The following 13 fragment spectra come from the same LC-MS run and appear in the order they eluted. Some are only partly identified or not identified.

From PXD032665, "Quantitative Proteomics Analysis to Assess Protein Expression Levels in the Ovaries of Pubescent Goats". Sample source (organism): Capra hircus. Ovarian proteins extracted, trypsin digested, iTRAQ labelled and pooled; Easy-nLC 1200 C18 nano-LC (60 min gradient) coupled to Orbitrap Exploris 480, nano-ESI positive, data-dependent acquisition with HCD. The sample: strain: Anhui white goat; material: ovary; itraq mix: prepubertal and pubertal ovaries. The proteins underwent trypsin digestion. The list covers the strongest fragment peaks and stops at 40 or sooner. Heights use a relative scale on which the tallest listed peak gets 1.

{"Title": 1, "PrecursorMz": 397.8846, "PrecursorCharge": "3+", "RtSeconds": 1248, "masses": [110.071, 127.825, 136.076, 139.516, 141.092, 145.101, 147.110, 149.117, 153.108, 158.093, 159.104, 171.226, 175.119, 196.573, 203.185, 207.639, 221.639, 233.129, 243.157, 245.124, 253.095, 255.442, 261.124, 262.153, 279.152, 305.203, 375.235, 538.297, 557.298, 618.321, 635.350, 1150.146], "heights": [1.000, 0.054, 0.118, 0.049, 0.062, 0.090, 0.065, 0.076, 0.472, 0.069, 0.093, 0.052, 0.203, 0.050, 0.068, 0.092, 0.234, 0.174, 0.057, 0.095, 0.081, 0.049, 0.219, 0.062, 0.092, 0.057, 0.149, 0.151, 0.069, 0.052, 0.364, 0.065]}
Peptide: (+304.21)-HDPYISR [0.99]
Modified residues: an iTRAQ 8-plex tag on the N-terminus | Calculated mass: 1190.6351 Da | Backbone bonds with an ion: 6 of 6 | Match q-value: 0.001 | Species: Capra hircus
Peak identities: 110.07 -> Imm-H; 136.08 -> Imm-Y; 158.09 -> y1-NH3+; 175.12 -> y1+; 221.64 -> b1++; 233.13 -> internal-PY-CO; 245.12 -> y2-NH3+; 261.12 -> internal-PY; 262.15 -> y2+; 279.15 -> b2++; 375.24 -> y3+; 538.30 -> y4+; 557.30 -> b2+; 618.32 -> y5-NH3+; 635.35 -> y5+

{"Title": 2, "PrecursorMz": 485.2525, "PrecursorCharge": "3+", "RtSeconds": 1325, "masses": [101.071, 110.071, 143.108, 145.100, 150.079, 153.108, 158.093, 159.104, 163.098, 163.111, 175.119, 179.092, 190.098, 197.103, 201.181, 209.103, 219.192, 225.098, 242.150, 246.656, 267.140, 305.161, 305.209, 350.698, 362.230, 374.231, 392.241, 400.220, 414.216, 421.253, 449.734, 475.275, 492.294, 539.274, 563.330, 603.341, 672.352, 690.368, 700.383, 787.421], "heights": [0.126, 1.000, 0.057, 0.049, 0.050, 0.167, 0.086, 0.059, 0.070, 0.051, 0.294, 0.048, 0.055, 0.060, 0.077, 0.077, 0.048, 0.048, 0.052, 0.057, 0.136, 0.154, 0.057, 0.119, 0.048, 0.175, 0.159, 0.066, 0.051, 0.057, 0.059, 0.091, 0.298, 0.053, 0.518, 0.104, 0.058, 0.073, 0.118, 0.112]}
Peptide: (+304.21)-SM(+15.99)QSHAAVFR [0.99]
Modified residues: an iTRAQ 8-plex tag on the N-terminus and oxidation on M2 | Calculated mass: 1452.7450 Da | Backbone bonds with an ion: 8 of 9 | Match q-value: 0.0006
Peak identities: 101.07 -> Imm-Q; 110.07 -> Imm-H; 158.09 -> y1-NH3+; 175.12 -> y1+; 197.10 -> internal-SH-CO; 209.10 -> internal-HA; 225.10 -> internal-SH; 242.15 -> internal-AAV; 305.16 -> y2-NH3+; 350.70 -> y6++; 392.24 -> b1+; 421.25 -> y3+; 449.73 -> y8-NH3++; 492.29 -> y4+; 539.27 -> b2+; 563.33 -> y5+; 603.34 -> b3-CH4SO+; 690.37 -> b4-CH4SO+; 700.38 -> y6+; 787.42 -> y7+

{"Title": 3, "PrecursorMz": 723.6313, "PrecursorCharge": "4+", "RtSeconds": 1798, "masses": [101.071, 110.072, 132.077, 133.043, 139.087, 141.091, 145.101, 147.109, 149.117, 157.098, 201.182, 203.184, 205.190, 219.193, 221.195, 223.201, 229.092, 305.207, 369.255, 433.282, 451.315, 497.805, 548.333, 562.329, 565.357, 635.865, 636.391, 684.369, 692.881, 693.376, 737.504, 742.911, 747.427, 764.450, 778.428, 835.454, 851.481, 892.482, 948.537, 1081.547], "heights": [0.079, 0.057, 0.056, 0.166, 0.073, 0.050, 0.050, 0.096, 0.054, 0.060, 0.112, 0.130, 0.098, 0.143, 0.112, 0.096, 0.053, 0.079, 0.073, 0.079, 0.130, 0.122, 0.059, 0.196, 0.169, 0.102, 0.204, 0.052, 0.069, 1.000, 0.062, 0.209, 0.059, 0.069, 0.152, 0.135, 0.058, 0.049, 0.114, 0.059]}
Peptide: (+304.21)-K(+304.21)QEEFDVANNC(+57.02)PSQANK(+304.21) [0.99]
Modified residues: an iTRAQ 8-plex tag on the N-terminus, an iTRAQ 8-plex tag on K1, carbamidomethylation on C11 and an iTRAQ 8-plex tag on K17 | Calculated mass: 2890.5011 Da | Backbone bonds with an ion: 16 of 16 | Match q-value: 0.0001
Peak identities: 101.07 -> Imm-Q; 133.04 -> Imm-C(cam); 229.09 -> internal-NN; 369.26 -> b1++; 433.28 -> b2++; 451.32 -> y1+; 497.81 -> b3++; 548.33 -> y2-NH3+; 562.33 -> b4++; 565.36 -> y2+; 635.87 -> b5++; 636.39 -> y3+; 684.37 -> b6-H2O++; 693.38 -> b6++; 737.50 -> b1+; 742.91 -> b7++; 747.43 -> y4-NH3+; 764.45 -> y4+; 778.43 -> b8++; 835.45 -> b9++; 851.48 -> y5+; 892.48 -> b10++; 948.54 -> y6+

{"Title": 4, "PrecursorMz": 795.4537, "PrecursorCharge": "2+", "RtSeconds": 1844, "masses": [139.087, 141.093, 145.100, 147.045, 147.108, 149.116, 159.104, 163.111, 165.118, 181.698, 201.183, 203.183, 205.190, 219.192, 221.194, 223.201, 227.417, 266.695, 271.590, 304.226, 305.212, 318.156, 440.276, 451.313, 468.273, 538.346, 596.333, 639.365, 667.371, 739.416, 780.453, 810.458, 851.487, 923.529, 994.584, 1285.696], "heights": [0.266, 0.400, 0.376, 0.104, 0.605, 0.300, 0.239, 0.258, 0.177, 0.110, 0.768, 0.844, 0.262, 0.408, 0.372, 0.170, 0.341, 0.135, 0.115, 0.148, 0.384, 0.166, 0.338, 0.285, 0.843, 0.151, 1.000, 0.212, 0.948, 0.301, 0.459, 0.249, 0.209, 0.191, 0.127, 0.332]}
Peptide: (+304.21)-YQAIASNSK(+304.21) [0.99]
Modified residues: an iTRAQ 8-plex tag on the N-terminus and an iTRAQ 8-plex tag on K9 | Calculated mass: 1588.9034 Da | Backbone bonds with an ion: 7 of 8 | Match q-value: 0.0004
Peak identities: 305.21 -> tag ion; 440.28 -> a1+; 451.31 -> y1+; 468.27 -> b1+; 538.35 -> y2+; 596.33 -> b2+; 639.37 -> a3+; 667.37 -> b3+; 739.42 -> y4+; 780.45 -> b4+; 810.46 -> y5+; 851.49 -> b5+; 923.53 -> y6+; 994.58 -> y7+

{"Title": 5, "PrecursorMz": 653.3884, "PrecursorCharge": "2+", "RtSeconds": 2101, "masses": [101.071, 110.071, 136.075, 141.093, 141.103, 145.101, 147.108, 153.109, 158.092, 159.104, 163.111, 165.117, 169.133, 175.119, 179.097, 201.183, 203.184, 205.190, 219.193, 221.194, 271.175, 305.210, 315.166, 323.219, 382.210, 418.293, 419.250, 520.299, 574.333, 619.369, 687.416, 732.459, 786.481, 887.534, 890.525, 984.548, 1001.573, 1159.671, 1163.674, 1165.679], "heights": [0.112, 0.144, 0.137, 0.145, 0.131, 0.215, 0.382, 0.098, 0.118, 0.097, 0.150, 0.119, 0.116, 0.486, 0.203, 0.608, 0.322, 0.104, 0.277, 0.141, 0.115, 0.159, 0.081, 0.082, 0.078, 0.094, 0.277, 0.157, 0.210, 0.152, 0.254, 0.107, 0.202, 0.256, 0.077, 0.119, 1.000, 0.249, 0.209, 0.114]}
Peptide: (+304.21)-NTVLSAQLR [0.99]
Modified residues: an iTRAQ 8-plex tag on the N-terminus | Calculated mass: 1304.7719 Da | Backbone bonds with an ion: 6 of 8 | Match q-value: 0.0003
Peak identities: 101.07 -> Imm-Q; 158.09 -> y1-NH3+; 175.12 -> y1+; 271.18 -> y2-NH3+; 305.21 -> tag ion; 419.25 -> b1+; 520.30 -> b2+; 574.33 -> y5+; 619.37 -> b3+; 687.42 -> y6+; 732.46 -> b4+; 786.48 -> y7+; 887.53 -> y8+; 890.53 -> b6+; 1001.57 -> b7-NH3+

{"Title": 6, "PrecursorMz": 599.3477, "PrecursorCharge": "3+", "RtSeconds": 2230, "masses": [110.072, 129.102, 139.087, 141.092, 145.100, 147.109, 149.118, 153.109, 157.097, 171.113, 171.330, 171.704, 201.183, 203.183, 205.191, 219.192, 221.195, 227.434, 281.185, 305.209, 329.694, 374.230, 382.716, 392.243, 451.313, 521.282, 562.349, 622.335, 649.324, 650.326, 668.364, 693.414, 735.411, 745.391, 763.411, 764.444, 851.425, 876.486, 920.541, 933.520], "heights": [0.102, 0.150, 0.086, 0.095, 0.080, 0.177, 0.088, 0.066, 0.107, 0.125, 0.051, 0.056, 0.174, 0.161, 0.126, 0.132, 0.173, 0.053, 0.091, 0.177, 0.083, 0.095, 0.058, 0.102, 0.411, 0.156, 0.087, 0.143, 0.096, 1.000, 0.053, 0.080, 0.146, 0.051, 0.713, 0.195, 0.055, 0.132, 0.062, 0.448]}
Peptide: (+304.21)-SEELIGVANQK(+304.21) [0.99]
Modified residues: an iTRAQ 8-plex tag on the N-terminus and an iTRAQ 8-plex tag on K11 | Calculated mass: 1795.0301 Da | Backbone bonds with an ion: 9 of 10 | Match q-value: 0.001 | Species: Capra hircus
Peak identities: 129.10 -> internal-GV-CO; 157.10 -> internal-GV; 171.11 -> internal-IG; 305.21 -> tag ion; 392.24 -> b1+; 451.31 -> y1+; 521.28 -> b2+; 562.35 -> y2-NH3+; 622.34 -> a3+; 650.33 -> b3+; 693.41 -> y3+; 735.41 -> a4+; 745.39 -> b4-H2O+; 763.41 -> b4+; 764.44 -> y4+; 876.49 -> b5+; 920.54 -> y6+; 933.52 -> b6+

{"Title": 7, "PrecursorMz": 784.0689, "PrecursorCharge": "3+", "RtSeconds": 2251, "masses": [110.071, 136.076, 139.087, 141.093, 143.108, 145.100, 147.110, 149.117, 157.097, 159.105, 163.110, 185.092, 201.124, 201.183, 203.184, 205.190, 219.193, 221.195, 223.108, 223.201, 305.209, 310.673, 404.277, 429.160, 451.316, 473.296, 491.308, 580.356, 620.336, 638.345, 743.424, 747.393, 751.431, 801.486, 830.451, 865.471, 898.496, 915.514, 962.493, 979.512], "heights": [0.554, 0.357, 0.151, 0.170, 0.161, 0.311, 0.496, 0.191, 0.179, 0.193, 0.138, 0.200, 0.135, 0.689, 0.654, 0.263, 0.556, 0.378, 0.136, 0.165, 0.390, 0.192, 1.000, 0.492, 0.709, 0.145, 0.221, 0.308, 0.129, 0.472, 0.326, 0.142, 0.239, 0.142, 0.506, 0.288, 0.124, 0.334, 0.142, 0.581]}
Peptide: (+304.21)-VSM(+15.99)INNPSEDISYEK(+304.21) [0.99]
Modified residues: an iTRAQ 8-plex tag on the N-terminus, oxidation on M3 and an iTRAQ 8-plex tag on K15 | Calculated mass: 2349.1984 Da | Backbone bonds with an ion: 10 of 14 | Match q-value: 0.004
Peak identities: 136.08 -> Imm-Y; 157.10 -> internal-PS-CO; 185.09 -> internal-PS; 305.21 -> tag ion; 404.28 -> b1+; 429.16 -> internal-PSED; 451.32 -> y1+; 473.30 -> b2-H2O+; 491.31 -> b2+; 580.36 -> y2+; 620.34 -> b3-H2O+; 638.35 -> b3+; 743.42 -> y3+; 751.43 -> b4+; 830.45 -> y4+; 865.47 -> b5+; 915.51 -> b6-CH4SO+; 962.49 -> b6-NH3+; 979.51 -> b6+

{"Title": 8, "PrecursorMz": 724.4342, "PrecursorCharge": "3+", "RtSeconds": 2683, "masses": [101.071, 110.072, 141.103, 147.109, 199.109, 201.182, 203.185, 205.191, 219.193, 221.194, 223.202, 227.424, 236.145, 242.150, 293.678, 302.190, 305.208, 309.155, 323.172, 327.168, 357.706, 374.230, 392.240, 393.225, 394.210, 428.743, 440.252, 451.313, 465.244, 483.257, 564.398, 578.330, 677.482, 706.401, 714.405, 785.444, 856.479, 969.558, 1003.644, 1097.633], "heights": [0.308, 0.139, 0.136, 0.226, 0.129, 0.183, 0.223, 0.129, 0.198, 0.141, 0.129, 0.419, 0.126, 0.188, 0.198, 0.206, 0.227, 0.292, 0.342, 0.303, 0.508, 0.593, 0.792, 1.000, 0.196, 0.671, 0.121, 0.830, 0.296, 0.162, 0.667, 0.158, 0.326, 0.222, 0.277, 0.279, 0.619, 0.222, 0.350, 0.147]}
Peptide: (+304.21)-SPPQAALQAPTQILK(+304.21) [0.50] or (+304.21)-SPPQAALQAPTQLLK(+304.21) [0.50]
Peak identities for the first candidate: 101.07 -> Imm-Q; 323.17 -> internal-PPQ; 392.24 -> b1+; 394.21 -> internal-PPQA; 451.31 -> y1+; 465.24 -> internal-PPQAA; 564.40 -> y2+; 578.33 -> internal-PPQAAL; 677.48 -> y3+; 714.41 -> b4+; 785.44 -> b5+; 856.48 -> b6+; 969.56 -> b7+; 1003.64 -> y6+; 1097.63 -> b8+

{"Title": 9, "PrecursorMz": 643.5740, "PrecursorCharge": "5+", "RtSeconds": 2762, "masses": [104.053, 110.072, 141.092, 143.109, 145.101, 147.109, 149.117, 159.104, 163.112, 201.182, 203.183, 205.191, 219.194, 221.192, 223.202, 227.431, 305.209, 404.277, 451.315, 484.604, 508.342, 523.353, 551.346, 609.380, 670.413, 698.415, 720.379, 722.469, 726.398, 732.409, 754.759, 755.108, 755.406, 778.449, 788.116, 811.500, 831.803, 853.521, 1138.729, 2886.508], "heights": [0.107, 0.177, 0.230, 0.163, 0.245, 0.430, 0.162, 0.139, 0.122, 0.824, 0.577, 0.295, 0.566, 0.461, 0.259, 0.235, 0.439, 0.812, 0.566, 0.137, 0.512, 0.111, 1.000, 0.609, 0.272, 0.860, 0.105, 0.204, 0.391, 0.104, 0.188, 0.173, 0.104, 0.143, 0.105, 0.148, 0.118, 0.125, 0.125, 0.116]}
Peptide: (+304.21)-VFFLPSK(+304.21)DGDK(+304.21)DVMITGK(+304.21) [0.99]
Modified residues: an iTRAQ 8-plex tag on the N-terminus, an iTRAQ 8-plex tag on K7, an iTRAQ 8-plex tag on K11 and an iTRAQ 8-plex tag on K18 | Calculated mass: 3212.8554 Da | Backbone bonds with an ion: 10 of 17 | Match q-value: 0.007
Peak identities: 104.05 -> Imm-M; 305.21 -> tag ion; 404.28 -> b1+; 451.32 -> y1+; 508.34 -> y2+; 523.35 -> a2+; 551.35 -> b2+; 609.38 -> y3+; 670.41 -> a3+; 698.42 -> b3+; 720.38 -> internal-K(+304.21)DGD; 722.47 -> y4+; 754.76 -> b12+++; 811.50 -> b4+; 853.52 -> y5+

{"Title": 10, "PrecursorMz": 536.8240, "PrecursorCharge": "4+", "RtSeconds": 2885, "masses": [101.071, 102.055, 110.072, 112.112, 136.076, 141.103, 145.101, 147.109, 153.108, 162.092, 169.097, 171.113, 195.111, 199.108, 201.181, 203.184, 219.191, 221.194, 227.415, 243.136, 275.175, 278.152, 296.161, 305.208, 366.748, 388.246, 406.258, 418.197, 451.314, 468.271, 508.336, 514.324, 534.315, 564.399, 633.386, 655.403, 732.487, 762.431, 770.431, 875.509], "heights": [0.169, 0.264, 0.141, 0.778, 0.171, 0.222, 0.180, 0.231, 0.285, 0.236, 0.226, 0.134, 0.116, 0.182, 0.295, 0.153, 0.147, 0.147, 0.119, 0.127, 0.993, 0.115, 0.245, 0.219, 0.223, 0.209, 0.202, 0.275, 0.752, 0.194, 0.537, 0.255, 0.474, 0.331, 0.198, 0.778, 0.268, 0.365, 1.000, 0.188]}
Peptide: (+304.21)-TQVELLEPPTPALK(+304.21) [0.99]
Modified residues: an iTRAQ 8-plex tag on the N-terminus and an iTRAQ 8-plex tag on K14 | Calculated mass: 2143.2714 Da | Backbone bonds with an ion: 9 of 13 | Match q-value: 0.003
Peak identities: 101.07 -> Imm-Q; 102.06 -> Imm-E; 296.16 -> internal-PPT; 305.21 -> tag ion; 366.75 -> y4++; 406.26 -> b1+; 451.31 -> y1+; 514.32 -> y7++; 534.32 -> b2+; 564.40 -> y2+; 633.39 -> b3+; 732.49 -> y4+; 762.43 -> b4+; 875.51 -> b5+

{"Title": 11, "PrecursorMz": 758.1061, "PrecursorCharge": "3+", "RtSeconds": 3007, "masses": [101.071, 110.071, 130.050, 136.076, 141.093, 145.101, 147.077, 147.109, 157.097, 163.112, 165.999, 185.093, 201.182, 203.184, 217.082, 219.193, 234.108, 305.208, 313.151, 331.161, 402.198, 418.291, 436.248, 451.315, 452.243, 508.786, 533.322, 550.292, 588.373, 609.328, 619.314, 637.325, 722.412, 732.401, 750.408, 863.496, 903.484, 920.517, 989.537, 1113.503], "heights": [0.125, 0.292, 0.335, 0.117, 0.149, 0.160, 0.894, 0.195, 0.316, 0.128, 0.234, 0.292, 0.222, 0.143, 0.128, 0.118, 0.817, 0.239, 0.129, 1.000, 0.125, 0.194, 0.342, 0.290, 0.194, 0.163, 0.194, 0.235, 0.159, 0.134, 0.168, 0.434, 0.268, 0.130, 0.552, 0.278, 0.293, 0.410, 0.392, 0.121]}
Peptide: (+304.21)-LDAGNQLALIEELHK(+304.21) [0.90]
Modified residues: an iTRAQ 8-plex tag on the N-terminus and an iTRAQ 8-plex tag on K15 | Calculated mass: 2271.3048 Da | Backbone bonds with an ion: 5 of 14 | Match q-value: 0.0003
Peak identities: 101.07 -> Imm-Q; 110.07 -> Imm-H; 418.29 -> b1+; 451.32 -> y1+; 533.32 -> b2+; 588.37 -> y2+; 903.48 -> b6+

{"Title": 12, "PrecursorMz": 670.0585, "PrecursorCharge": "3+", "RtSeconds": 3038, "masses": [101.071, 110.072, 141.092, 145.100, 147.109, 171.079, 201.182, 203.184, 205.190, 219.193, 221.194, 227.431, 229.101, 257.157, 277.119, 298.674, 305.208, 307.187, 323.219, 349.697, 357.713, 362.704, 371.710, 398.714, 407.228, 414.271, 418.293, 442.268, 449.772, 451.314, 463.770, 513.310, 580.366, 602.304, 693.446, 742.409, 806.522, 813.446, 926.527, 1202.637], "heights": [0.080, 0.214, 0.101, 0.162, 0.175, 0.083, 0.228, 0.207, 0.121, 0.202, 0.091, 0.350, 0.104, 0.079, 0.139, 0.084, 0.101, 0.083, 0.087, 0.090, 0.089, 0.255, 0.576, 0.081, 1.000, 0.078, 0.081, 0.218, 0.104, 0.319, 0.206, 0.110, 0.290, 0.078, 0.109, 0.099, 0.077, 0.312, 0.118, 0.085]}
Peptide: (+304.21)-HATQAIFEILEK(+304.21) [0.99]
Modified residues: an iTRAQ 8-plex tag on the N-terminus and an iTRAQ 8-plex tag on K12 | Calculated mass: 2007.1614 Da | Backbone bonds with an ion: 9 of 11 | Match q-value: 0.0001
Peak identities: 101.07 -> Imm-Q; 110.07 -> Imm-H; 257.16 -> b2++; 277.12 -> internal-FE; 298.67 -> b3-H2O++; 305.21 -> tag ion; 362.70 -> b4-H2O++; 371.71 -> b4++; 398.71 -> b5-NH3++; 407.23 -> b5++; 414.27 -> a1+; 442.27 -> b1+; 451.31 -> y1+; 463.77 -> b6++; 513.31 -> b2+; 580.37 -> y2+; 693.45 -> y3+; 742.41 -> b4+; 806.52 -> y4+; 813.45 -> b5+; 926.53 -> b6+; 1202.64 -> b8+

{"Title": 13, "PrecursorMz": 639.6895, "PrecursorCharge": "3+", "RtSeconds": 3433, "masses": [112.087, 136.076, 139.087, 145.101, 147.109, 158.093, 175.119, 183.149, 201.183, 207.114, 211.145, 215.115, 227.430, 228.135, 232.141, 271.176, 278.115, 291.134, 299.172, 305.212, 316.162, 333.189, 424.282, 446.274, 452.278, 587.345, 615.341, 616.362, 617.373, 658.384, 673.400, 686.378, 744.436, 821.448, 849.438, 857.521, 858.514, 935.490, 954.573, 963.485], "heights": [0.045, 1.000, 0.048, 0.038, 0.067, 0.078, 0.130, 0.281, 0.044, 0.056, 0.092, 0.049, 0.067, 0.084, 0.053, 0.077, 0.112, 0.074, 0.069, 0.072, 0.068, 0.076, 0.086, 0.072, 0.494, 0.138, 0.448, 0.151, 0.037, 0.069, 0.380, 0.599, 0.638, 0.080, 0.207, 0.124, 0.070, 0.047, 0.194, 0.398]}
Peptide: (+304.21)-FYAYNPLAGGLLTGR [0.99]
Modified residues: an iTRAQ 8-plex tag on the N-terminus | Calculated mass: 1916.0463 Da | Backbone bonds with an ion: 12 of 14 | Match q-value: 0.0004
Peak identities: 112.09 -> Imm-R-NH3; 136.08 -> Imm-Y; 158.09 -> y1-NH3+; 175.12 -> y1+; 183.15 -> internal-PL-CO; 211.15 -> internal-PL; 215.12 -> y2-NH3+; 228.14 -> internal-GGL; 232.14 -> y2+; 271.18 -> y5-H2O++; 278.12 -> internal-YN; 299.17 -> internal-LAGG; 305.21 -> tag ion; 316.16 -> y3-NH3+; 333.19 -> y3+; 424.28 -> a1+; 446.27 -> y4+; 452.28 -> b1+; 587.35 -> a2+; 615.34 -> b2+; 658.38 -> a3+; 673.40 -> y7+; 686.38 -> b3+; 744.44 -> y8+; 821.45 -> a4+; 849.44 -> b4+; 857.52 -> y9+; 935.49 -> a5+; 954.57 -> y10+; 963.49 -> b5+